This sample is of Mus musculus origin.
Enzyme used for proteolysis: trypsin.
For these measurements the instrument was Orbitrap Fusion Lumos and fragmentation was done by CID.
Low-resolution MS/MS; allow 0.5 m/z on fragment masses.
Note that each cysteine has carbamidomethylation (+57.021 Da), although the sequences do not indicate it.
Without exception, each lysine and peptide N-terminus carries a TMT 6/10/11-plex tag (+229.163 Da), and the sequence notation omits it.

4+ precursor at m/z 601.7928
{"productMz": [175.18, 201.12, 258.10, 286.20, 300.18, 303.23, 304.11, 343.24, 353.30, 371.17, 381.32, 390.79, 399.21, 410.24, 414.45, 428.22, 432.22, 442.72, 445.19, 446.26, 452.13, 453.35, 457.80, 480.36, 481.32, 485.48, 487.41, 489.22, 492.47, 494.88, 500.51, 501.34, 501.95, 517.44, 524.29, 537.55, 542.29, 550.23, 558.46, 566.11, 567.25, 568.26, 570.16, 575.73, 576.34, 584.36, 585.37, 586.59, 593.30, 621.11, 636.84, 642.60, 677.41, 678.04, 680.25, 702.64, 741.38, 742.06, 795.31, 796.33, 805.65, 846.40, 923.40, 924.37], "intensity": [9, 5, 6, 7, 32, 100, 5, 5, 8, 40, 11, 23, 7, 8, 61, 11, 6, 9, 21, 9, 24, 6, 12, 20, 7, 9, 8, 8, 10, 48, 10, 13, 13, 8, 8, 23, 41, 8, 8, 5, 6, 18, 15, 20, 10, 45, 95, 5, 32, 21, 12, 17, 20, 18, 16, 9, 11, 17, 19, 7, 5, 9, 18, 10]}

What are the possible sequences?
IHPEASHPAAIQQDSCEER
Probability correct: 99%

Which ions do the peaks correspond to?
175.18 -> y1, 286.20 -> y2-H2O, 343.24 -> b1, 414.45 -> b10(3+), 480.36 -> b2, 481.32 -> b2 13C, 494.88 -> b12(3+), 501.34 -> b7(2+), 585.37 -> b9(2+), 593.30 -> y4, 621.11 -> b10(2+), 642.60 -> y17(3+), 677.41 -> b11(2+), 680.25 -> y5, 702.64 -> y12(2+), 741.38 -> b12(2+), 795.31 -> y6, 796.33 -> y6 13C, 846.40 -> b6-H2O, 923.40 -> y7, 924.37 -> y7 13C

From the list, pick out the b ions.
b1, b2, b7, b9, b10, b11 and b12.

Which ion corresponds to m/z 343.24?
The peak at m/z 343.24 belongs to b1, i.e. the first residue (I), charge 1+.

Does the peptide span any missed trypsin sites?
Zero.

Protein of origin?
Protein Niban 1 (Niban1, Q3UW53), residues 741 to 759.